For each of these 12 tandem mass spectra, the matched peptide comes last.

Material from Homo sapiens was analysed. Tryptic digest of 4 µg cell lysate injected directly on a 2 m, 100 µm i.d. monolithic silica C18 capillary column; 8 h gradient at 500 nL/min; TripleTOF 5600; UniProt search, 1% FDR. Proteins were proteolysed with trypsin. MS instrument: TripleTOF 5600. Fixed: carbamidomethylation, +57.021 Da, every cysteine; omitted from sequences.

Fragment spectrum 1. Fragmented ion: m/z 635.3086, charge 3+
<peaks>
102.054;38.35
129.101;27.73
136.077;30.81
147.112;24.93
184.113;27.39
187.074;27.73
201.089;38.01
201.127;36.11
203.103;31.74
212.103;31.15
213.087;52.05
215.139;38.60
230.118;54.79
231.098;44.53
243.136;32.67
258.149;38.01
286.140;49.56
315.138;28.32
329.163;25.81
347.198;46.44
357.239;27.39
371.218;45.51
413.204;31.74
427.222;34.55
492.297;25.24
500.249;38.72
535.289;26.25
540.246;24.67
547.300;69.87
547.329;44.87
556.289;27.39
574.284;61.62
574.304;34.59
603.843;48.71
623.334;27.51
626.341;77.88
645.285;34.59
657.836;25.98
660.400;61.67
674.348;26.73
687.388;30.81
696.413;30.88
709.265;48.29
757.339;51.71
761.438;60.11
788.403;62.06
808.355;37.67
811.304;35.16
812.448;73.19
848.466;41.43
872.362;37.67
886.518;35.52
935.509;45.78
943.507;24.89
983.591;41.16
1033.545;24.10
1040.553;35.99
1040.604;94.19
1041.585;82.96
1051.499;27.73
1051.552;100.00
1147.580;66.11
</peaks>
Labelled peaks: a1 = 102.054; y1-H2O = 129.101; y1 = 147.112; a2 = 215.139; b2 = 243.136; y2-H2O = 258.149; y3 = 347.198; y5 = 547.300; y11²⁺ = 574.304; y6 = 660.400; b7 = 757.339; y7 = 761.438; y8 = 848.466; y9 = 935.509; y11 = 1147.580
ID: ELAEQGEPDSSTLSLAEK
Confidence in the match: 0.99
PTMs: none
Explained intensity: 26%
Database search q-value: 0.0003
Species: Homo sapiens
Precursor neutral mass: 1902.904 Da

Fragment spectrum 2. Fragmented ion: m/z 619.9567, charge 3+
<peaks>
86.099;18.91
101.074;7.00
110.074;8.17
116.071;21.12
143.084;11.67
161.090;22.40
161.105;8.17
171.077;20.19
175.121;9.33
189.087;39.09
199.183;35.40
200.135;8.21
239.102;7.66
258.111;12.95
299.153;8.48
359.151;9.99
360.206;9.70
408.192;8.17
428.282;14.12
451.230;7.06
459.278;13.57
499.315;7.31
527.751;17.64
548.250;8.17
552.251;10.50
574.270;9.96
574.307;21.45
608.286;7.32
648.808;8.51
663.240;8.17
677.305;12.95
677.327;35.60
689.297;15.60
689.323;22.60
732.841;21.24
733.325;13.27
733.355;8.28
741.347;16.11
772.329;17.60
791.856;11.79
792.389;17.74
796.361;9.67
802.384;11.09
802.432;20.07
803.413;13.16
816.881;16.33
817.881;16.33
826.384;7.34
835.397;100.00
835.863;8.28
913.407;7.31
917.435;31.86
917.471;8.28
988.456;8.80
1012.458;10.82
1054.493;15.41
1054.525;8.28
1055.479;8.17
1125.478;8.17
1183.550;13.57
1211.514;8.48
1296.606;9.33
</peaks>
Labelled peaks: immonium L/I = 86.099; immonium H = 110.074; a2 = 161.090; b2-H2O = 171.077; y1 = 175.121; b2 = 189.087; b3-H2O = 258.111; b4-H2O = 359.151; y3 = 360.206; y9²⁺ = 527.751; y11²⁺ = 648.808; y12²⁺ = 677.327; y6 = 689.323; y13-NH3²⁺ = 732.841; y13²⁺ = 741.347; y15-H2O²⁺ = 826.384; y15²⁺ = 835.397; y8 = 917.435; y9 = 1054.493; y10 = 1183.550; y11 = 1296.606
ID: STSTQGLEHDLDDVNAR
Confidence in the match: 0.99
PTMs: none
Explained intensity: 48%
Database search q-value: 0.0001
Species: Homo sapiens
Precursor neutral mass: 1856.848 Da

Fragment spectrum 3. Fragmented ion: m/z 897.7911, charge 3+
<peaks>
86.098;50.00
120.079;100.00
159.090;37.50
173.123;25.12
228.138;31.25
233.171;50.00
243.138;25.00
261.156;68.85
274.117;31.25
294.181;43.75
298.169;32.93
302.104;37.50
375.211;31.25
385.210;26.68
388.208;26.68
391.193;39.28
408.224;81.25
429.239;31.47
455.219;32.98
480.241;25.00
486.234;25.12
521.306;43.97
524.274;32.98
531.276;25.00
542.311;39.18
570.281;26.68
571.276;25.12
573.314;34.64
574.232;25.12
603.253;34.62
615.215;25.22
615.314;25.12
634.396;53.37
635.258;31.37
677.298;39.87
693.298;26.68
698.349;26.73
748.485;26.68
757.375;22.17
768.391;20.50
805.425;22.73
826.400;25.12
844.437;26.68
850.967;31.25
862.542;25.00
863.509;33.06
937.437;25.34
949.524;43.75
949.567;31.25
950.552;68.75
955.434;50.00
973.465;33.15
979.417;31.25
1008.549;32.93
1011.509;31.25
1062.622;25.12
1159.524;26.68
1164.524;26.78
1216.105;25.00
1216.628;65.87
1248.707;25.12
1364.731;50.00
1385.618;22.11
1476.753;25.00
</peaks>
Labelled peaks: immonium L/I = 86.098; immonium F = 120.079; immonium W = 159.090; b2 = 261.156; y2 = 294.181; y3-NH3 = 391.193; y3 = 408.224; y4 = 521.306; y5 = 634.396; y8 = 949.524; y18²⁺ = 1008.549; y9 = 1062.622; y22²⁺ = 1216.105; y11 = 1248.707
ID: FLNGEDWKPGALDDALSDILINFK
Confidence in the match: 0.90
PTMs: none
Explained intensity: 30%
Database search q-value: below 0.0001
Species: Homo sapiens
Precursor neutral mass: 2690.351 Da

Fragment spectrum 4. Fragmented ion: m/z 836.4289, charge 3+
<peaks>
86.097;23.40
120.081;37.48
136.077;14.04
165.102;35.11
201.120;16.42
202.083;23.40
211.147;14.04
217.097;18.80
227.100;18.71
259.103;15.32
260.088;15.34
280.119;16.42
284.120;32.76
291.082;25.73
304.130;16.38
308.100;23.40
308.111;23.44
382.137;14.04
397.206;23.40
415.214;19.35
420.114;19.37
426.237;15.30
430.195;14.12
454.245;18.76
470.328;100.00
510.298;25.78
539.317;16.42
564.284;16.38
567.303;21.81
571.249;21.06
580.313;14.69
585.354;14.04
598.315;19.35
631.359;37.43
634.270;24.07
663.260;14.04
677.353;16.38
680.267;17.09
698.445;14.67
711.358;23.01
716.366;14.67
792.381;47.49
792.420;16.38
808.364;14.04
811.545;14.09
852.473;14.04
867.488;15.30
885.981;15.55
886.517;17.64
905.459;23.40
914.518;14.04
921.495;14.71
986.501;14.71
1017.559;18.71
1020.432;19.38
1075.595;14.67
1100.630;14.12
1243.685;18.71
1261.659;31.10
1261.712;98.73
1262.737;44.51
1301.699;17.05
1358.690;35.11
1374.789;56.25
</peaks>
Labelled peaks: immonium L/I = 86.097; immonium F = 120.081; int. SGD = 260.088; b2 = 308.111; int. LGPE = 397.206; int. CSGD = 420.114; y4 = 470.328; y5 = 585.354; y11²⁺ = 631.359; b6 = 680.267; y6 = 698.445; y17²⁺ = 914.518; y11-H2O = 1243.685; y11 = 1261.712; y12 = 1374.789
ID: FCSGDLGPEGILPDTHLLDPLLK
Confidence in the match: 0.90
PTMs: only the fixed ones
Explained intensity: 34%
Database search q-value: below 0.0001
Species: Homo sapiens
Precursor neutral mass: 2506.265 Da

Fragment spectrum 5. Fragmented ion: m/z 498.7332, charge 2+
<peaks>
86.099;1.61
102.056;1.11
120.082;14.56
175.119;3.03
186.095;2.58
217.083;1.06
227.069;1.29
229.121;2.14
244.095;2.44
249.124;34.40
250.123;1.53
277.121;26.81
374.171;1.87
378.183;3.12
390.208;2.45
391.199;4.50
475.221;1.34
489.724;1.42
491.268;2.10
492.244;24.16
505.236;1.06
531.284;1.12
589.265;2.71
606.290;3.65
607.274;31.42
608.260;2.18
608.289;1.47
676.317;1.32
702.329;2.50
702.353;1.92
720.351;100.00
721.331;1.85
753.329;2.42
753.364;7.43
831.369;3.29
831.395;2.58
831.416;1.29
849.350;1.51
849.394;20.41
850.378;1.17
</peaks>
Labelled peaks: immonium L/I = 86.099; immonium E = 102.056; immonium F = 120.082; y1 = 175.119; int. DT = 217.083; int. LD = 229.121; a2 = 249.124; b2 = 277.121; y3-NH3 = 374.171; b3 = 390.208; y3 = 391.199; y4-NH3 = 475.221; parent-H2O²⁺ = 489.724; y4 = 492.244; b4 = 505.236; y5-H2O = 589.265; b5 = 606.290; y5 = 607.274; y6-H2O = 702.353; y6 = 720.351; y7-H2O = 831.395; y7 = 849.394
ID: FELDTSER
Confidence in the match: 0.99
PTMs: none
Explained intensity: 88%
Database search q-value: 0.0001
Species: Homo sapiens
Precursor neutral mass: 995.452 Da

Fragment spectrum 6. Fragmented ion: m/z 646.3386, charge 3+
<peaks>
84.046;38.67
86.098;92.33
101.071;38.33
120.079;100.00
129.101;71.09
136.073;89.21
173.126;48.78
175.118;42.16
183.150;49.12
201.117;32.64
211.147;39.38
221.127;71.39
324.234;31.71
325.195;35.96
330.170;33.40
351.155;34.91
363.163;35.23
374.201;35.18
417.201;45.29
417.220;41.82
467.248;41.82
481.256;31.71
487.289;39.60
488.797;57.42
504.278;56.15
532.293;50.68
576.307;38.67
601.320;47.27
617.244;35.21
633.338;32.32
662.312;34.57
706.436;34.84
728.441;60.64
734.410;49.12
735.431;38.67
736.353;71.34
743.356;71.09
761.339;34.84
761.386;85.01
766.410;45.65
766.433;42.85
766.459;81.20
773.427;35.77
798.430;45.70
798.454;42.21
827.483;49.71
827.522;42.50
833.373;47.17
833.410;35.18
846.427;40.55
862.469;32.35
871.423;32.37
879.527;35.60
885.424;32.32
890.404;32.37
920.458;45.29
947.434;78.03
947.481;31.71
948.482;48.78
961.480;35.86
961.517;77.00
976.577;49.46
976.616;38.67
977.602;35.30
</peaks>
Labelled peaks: immonium L/I = 86.098; immonium Q = 101.071; immonium Y = 136.073; y1 = 175.118; b3 = 374.201; y7²⁺ = 417.201; b4 = 487.289; int. IQVY = 504.278; y5 = 576.307; b6 = 728.441; y6 = 736.353; y7 = 833.410; y8 = 890.404; y9 = 947.434
ID: YPLLIQVYGGPCSQSVR
Confidence in the match: 0.99
PTMs: only the fixed ones
Explained intensity: 25%
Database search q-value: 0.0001
Species: Homo sapiens
Precursor neutral mass: 1935.994 Da

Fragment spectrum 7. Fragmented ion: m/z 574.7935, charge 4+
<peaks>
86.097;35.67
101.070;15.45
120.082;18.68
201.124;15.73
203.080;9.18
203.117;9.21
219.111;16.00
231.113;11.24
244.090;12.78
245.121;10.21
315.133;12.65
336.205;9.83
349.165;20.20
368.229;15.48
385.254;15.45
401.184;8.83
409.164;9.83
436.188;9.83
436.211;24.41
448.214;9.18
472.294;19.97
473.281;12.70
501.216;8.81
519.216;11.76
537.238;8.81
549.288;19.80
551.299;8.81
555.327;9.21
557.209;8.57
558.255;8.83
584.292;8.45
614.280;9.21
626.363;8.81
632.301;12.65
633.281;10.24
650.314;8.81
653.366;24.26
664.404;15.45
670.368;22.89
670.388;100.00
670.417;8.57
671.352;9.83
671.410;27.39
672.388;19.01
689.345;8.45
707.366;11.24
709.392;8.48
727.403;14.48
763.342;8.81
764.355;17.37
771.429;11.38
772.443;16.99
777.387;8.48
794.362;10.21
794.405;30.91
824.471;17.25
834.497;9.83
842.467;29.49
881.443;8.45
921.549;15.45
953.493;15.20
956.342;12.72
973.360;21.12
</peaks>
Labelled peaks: immonium L/I = 86.097; a2 = 101.070; immonium F = 120.082; int. FA = 219.111; int. DQ = 244.090; y3-NH3 = 368.229; y3 = 385.254; b5 = 436.188; y4 = 472.294; b6-H2O = 519.216; b6 = 537.238; y5-H2O = 555.327; b7-H2O = 632.301; b7 = 650.314; y6-NH3 = 653.366; y6 = 670.388; b8-H2O = 763.342; y7 = 771.429; y8-H2O = 824.471; y8 = 842.467; y9-NH3 = 953.493
ID: GAGSYTIMVLFADQATPTSPIR
Confidence in the match: 0.90
PTMs: none
Explained intensity: 43%
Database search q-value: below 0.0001
Species: Homo sapiens
Precursor neutral mass: 2295.145 Da

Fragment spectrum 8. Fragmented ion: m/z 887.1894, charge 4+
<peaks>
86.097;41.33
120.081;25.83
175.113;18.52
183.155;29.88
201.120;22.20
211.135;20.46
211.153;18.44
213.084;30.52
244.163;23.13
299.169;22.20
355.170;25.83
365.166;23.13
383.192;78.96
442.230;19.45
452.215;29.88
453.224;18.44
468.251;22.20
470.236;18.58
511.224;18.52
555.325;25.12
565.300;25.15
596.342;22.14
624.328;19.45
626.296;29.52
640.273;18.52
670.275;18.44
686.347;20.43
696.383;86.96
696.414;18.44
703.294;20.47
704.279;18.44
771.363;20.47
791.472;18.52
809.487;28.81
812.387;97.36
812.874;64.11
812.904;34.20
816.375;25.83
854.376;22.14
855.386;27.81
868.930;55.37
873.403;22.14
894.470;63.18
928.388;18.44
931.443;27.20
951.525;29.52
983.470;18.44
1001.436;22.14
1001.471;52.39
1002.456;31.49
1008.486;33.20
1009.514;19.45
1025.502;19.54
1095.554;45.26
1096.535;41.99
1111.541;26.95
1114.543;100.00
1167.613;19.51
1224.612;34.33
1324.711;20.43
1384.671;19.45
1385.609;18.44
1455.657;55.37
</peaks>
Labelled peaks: immonium L/I = 86.097; immonium F = 120.081; int. PDLG = 383.192; y6 = 696.383; b6 = 703.294; y16²⁺ = 812.387; b7 = 816.375; b8-H2O = 855.386; y17²⁺ = 868.930; b8 = 873.403; y8 = 894.470; b10 = 1001.471; y11 = 1095.554; b11-H2O = 1096.535; y22²⁺ = 1111.541; b11 = 1114.543; y12 = 1224.612; y14 = 1455.657
ID: LFDDPDLGGAIPLGDSLLLPAACESGGPTPSLSHR
Confidence in the match: 0.90
PTMs: only the fixed ones
Explained intensity: 46%
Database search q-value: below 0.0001
Species: Homo sapiens
Precursor neutral mass: 3544.728 Da

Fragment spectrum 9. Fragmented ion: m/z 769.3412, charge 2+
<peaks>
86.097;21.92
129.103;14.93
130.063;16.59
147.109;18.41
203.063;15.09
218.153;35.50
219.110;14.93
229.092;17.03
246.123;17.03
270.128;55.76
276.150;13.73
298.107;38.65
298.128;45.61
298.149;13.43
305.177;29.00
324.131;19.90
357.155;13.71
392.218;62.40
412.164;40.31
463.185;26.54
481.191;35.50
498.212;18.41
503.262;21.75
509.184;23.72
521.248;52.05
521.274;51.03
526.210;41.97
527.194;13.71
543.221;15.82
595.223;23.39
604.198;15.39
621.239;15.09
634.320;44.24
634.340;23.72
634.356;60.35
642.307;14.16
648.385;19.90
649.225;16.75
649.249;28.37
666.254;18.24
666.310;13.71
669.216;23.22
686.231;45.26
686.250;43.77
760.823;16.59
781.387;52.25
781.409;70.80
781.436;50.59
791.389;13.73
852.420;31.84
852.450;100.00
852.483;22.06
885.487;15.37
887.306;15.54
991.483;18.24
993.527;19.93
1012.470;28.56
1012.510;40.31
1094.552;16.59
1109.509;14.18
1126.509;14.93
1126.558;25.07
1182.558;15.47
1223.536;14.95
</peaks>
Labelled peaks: immonium L/I = 86.097; y1-H2O = 129.103; y2 = 218.153; int. NN = 229.092; a2 = 270.128; y3 = 305.177; y4 = 392.218; b3 = 412.164; a4 = 498.212; b4-NH3 = 509.184; y5 = 521.248; b4 = 526.210; y6 = 634.340; b5-NH3 = 669.216; b5 = 686.231; parent-NH3²⁺ = 760.823; y7 = 781.409; y8 = 852.450; b7-NH3 = 887.306; y9 = 1012.470; y10-NH3 = 1109.509; y10 = 1126.509; y11-NH3 = 1223.536
ID: (-17.03)-QWNNCAFLESSAK
Confidence in the match: 0.99
PTMs: cyclisation to pyroglutamate on the N-terminus
Explained intensity: 43%
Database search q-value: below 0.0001
Precursor neutral mass: 1536.668 Da

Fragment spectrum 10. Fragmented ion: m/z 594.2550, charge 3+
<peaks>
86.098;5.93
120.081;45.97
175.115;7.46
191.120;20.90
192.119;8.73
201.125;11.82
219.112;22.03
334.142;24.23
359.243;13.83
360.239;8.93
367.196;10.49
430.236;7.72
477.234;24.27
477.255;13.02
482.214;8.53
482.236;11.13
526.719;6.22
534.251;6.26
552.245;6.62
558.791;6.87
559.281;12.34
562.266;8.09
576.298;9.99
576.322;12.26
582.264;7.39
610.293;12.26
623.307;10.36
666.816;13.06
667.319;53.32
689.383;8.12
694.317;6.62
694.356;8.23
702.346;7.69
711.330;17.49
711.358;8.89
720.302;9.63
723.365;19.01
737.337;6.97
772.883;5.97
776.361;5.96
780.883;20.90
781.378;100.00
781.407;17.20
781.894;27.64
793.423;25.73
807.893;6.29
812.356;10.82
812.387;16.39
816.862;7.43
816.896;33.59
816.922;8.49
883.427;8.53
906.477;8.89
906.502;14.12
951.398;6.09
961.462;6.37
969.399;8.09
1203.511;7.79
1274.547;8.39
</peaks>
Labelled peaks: immonium L/I = 86.098; y3 = 367.196; y4 = 482.236; b9-H2O²⁺ = 526.719; b5 = 552.245; y5 = 610.293; y6-NH3 = 694.317; y6 = 711.330; y7 = 812.387; y8 = 883.427; b8-H2O = 951.398; b8 = 969.399
ID: EDGHLWCATTQDYGK
Confidence in the match: 0.90
PTMs: only the fixed ones
Explained intensity: 14%
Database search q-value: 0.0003
Species: Homo sapiens
Precursor neutral mass: 1779.743 Da

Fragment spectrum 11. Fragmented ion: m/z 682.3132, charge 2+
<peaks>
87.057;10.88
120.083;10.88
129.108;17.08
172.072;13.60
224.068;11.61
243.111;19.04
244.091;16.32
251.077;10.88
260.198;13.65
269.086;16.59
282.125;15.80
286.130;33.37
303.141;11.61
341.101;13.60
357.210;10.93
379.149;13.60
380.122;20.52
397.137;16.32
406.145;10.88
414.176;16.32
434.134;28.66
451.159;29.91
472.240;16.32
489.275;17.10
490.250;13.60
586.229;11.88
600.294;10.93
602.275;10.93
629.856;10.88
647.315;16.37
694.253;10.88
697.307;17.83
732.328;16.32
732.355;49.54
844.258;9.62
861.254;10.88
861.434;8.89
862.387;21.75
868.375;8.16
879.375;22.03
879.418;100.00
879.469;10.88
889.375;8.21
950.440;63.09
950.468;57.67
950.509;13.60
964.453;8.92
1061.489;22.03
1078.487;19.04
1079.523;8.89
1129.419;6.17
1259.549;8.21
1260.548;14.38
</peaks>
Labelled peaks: immonium N = 87.057; immonium F = 120.083; b2 = 172.072; y2 = 260.198; b3-NH3 = 269.086; y3-NH3 = 357.210; b4 = 414.176; y4-NH3 = 472.240; y4 = 489.275; y5-H2O = 600.294; y6 = 732.355; y7-NH3 = 862.387; y7 = 879.418; y8 = 950.468; y9-NH3 = 1061.489
ID: NGNQAFNEDNLK
Confidence in the match: 0.99
PTMs: none
Explained intensity: 39%
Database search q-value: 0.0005
Species: Homo sapiens
Precursor neutral mass: 1362.612 Da

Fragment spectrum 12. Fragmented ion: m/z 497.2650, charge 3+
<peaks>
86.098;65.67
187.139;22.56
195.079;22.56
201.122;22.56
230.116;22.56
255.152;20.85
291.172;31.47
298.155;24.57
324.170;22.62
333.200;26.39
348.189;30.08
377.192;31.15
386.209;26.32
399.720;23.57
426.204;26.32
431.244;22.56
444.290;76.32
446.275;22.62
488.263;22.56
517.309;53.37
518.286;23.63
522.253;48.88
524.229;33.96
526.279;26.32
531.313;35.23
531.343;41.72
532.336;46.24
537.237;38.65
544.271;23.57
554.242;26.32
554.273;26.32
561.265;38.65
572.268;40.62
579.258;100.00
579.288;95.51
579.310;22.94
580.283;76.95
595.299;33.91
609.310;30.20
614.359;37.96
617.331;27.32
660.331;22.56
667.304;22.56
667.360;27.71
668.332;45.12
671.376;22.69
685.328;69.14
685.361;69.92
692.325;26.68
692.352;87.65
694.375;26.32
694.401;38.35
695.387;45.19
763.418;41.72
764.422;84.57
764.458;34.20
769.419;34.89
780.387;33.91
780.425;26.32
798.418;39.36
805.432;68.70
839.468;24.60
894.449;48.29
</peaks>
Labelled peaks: immonium L/I = 86.098; y3 = 291.172; y4 = 348.189; y6 = 522.253; a5 = 544.271; y7-H2O = 561.265; b5 = 572.268; b6-NH3 = 668.332; b6 = 685.361; y8 = 692.352; b7-H2O = 780.425; y9 = 805.432
ID: QDQSIILLGSSGSGK
Confidence in the match: 0.90
PTMs: none
Explained intensity: 24%
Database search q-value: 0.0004
Species: Homo sapiens
Precursor neutral mass: 1488.773 Da